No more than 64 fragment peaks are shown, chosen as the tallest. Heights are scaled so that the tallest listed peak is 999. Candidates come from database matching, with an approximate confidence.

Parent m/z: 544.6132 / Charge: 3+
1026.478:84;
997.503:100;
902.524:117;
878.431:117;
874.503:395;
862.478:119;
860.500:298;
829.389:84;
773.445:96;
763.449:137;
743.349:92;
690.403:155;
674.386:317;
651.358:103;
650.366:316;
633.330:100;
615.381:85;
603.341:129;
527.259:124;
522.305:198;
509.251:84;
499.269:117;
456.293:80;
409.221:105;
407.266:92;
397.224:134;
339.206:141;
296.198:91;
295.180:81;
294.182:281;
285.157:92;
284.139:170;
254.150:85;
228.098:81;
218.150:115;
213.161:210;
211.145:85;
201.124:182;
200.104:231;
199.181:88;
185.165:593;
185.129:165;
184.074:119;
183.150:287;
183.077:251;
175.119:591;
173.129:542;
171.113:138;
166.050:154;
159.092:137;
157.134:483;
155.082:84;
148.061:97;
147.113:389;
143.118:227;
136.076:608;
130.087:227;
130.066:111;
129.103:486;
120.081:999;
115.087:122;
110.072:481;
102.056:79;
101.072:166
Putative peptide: AQGIAGHSGYPWLFK [0.90]
Molecular formula: C78H110N20O19
Monoisotopic mass: 1630.8256 Da
Error: -4.8 ppm
Explained intensity: 37%
Cleavages seen: 6 of 14
Organism: Neurospora crassa
Order not fixed by the main ion series: A1-Q2, G3-H7, S8-Y10, P11-W12
Peak annotations:
1026.478:84 unassigned;
997.503:100 y8;
902.524:117 unassigned;
878.431:117 unassigned;
874.503:395 unassigned;
862.478:119 unassigned;
860.500:298 unassigned;
829.389:84 unassigned;
773.445:96 unassigned;
763.449:137 unassigned;
743.349:92 unassigned;
690.403:155 y5;
674.386:317 unassigned;
651.358:103 unassigned;
650.366:316 unassigned;
633.330:100 unassigned;
615.381:85 unassigned;
603.341:129 unassigned;
527.259:124 unassigned;
522.305:198 unassigned;
509.251:84 unassigned;
499.269:117 y8++;
456.293:80 unassigned;
409.221:105 unassigned;
407.266:92 y3;
397.224:134 internal PWL;
339.206:141 unassigned;
296.198:91 unassigned;
295.180:81 unassigned;
294.182:281 y2;
285.157:92 unassigned;
284.139:170 unassigned;
254.150:85 unassigned;
228.098:81 unassigned;
218.150:115 unassigned;
213.161:210 unassigned;
211.145:85 unassigned;
201.124:182 unassigned;
200.104:231 b2;
199.181:88 unassigned;
185.165:593 unassigned;
185.129:165 unassigned;
184.074:119 unassigned;
183.150:287 unassigned;
183.077:251 b2-NH3;
175.119:591 unassigned;
173.129:542 unassigned;
171.113:138 unassigned;
166.050:154 unassigned;
159.092:137 Imm-W;
157.134:483 unassigned;
155.082:84 unassigned;
148.061:97 unassigned;
147.113:389 y1;
143.118:227 unassigned;
136.076:608 Imm-Y;
130.087:227 y1-NH3;
130.066:111 unassigned;
129.103:486 y1-H2O;
120.081:999 Imm-F;
115.087:122 unassigned;
110.072:481 Imm-H;
102.056:79 unassigned;
101.072:166 Imm-Q

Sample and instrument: The biological source of the sample is Neurospora crassa. Sample details: strain: FGSC 2489; genotype: wild type; medium: Vogel's salts, pre-grown on 2% sucrose; treatment: D-xylose; dose: 2 mM; time: 2 minute. Peptides were produced with trypsin as the protease. The instrument used was Q Exactive.